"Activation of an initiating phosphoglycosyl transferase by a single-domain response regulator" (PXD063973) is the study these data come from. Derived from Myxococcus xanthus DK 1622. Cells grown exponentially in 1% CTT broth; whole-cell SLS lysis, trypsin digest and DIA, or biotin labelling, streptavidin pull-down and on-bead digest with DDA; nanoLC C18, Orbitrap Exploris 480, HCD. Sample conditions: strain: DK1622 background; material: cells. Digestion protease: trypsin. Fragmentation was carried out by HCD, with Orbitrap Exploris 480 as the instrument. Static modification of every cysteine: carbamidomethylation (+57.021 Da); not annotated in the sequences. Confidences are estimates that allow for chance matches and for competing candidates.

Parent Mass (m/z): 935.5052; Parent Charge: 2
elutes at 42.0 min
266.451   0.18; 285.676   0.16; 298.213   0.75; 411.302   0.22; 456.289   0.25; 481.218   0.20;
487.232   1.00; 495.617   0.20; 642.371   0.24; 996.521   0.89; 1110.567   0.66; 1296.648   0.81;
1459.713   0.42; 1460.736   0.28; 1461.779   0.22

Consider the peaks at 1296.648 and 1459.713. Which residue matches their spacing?
Subtraction gives 163.065, which matches the residue mass of tyrosine (Y) (163.063).

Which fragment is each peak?
- b3, 298.213
- y4, 456.289
- y5, 642.371
- y8, 996.521
- y9, 1110.567
- y10, 1296.648
- y11, 1459.713

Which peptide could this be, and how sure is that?
1. ALLLYWNPEQWPLAR | 99%